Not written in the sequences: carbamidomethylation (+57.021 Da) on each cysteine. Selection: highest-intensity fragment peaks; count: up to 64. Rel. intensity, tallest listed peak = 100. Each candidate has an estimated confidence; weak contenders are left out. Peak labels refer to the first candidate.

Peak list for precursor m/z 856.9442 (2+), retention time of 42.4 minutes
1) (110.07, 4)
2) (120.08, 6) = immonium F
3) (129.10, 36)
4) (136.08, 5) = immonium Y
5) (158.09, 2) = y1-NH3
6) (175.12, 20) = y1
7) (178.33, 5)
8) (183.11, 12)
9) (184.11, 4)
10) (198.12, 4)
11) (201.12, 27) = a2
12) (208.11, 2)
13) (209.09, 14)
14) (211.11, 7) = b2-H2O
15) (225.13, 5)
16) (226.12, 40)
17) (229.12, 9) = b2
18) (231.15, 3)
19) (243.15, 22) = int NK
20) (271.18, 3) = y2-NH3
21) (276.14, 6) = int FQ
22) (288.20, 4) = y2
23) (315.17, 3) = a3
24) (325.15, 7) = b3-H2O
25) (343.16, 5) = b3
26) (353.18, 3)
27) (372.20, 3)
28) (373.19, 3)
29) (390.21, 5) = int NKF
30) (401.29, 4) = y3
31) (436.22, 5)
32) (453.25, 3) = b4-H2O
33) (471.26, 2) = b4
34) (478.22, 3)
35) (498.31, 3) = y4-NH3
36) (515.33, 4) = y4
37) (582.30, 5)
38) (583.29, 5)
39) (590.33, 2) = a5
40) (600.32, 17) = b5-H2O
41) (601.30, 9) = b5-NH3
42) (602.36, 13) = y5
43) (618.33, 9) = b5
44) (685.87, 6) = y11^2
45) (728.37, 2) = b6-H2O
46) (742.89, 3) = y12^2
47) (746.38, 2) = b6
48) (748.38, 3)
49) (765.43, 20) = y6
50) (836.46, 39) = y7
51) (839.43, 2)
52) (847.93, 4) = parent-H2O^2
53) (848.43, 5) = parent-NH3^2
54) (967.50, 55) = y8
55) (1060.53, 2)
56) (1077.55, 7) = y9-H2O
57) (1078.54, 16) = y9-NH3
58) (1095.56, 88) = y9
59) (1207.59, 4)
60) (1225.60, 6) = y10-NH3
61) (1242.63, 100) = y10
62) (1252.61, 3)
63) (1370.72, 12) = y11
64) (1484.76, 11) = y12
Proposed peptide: EVNKFQMAYSNLLR
Confidence: very strong
Modified residues: none
Theoretical neutral mass: 1711.8716 Da
Bonds covered: 12 of 13
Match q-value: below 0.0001
From protein: Signal recognition particle 14 kDa protein (SRP14, P37108)
Position in protein: 75-88
Protein's organism: Homo sapiens
Stretches of unproven order: E1-V2

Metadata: Organism of origin: Homo sapiens. Recorded for this sample: strain: HEK293T; material: cells; genotype: overexpression of Flag-tagged Amuc_2172; treatment: bait: Flag-Amuc_2172; extract: anti-Flag immunoprecipitation. Digestion was done with trypsin. For these measurements the instrument was Orbitrap Fusion Lumos and fragmentation was done by HCD.